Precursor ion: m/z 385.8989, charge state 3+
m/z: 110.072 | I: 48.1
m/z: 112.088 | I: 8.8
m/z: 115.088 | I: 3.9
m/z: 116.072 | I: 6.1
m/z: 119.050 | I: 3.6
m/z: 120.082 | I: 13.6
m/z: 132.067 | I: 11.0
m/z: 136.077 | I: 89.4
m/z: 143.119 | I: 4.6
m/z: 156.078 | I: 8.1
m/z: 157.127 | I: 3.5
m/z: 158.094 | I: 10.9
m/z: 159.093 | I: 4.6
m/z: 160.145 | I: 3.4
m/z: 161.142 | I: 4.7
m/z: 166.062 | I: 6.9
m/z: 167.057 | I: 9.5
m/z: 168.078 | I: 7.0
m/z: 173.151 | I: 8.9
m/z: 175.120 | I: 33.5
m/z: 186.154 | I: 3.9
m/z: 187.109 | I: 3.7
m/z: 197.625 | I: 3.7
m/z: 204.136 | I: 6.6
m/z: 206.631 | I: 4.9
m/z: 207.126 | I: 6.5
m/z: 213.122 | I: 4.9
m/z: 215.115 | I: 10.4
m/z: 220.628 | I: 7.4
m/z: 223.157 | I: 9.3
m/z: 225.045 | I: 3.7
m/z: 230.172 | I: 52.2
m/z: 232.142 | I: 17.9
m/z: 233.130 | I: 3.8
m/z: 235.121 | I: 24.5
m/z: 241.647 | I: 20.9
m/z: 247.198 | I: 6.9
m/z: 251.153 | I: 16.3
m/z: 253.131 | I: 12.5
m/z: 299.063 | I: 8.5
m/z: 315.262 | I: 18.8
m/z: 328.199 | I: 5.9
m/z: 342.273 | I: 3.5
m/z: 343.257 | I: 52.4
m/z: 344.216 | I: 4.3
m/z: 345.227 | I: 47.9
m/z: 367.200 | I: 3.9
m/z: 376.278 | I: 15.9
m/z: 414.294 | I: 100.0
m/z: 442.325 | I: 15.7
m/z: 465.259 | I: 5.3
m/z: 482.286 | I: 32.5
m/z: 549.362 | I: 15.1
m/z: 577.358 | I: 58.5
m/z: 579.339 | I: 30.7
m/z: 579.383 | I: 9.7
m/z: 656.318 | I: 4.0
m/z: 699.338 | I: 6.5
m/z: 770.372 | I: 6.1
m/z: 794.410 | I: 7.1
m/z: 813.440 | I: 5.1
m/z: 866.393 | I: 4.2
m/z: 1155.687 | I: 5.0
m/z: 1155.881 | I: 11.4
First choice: (tmt)-IAYPHLGR
Probability correct: 0.99
Mods: a TMT 6/10/11-plex tag on the N-terminus | Molecular formula: C51[13C]4H87N14[15N]O12 | Calculated monoisotopic mass: 1154.6763 Da | Cleavages seen: 7 of 7 | Species: Cupriavidus necator | Specificity: one end was not made by the enzyme | Order not fixed by the main ion series: none
Peak annotations:
mz,ion
110.07,imm(H)
112.09,imm(R-NH3)
136.08,imm(Y)
158.09,y_1-NH3
175.12,y_1
207.13,int(PH-CO)
215.12,y_2-NH3
223.16,int(HL-CO)
230.17,whole tag
232.14,y_2
235.12,int(PH)
241.65,y_4++
251.15,int(HL)
315.26,a_1
328.20,y_3-NH3
343.26,b_1
345.23,y_3
414.29,b_2
465.26,y_4-NH3
482.29,y_4
549.36,a_3
577.36,b_3
579.34,y_5
813.44,y_7
1155.69,prec

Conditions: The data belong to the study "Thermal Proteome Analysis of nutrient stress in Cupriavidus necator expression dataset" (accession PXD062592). The sample derives from Cupriavidus necator H16. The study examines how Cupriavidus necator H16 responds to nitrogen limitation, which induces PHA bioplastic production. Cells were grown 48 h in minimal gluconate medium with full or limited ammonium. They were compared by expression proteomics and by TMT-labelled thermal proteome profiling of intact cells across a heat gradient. Conditions of this sample: strain: H16; material: cells. Peptides were produced with trypsin as the protease. Source instrument: Q Exactive. The software merged each recognised isotope cluster into one peak at charge 1.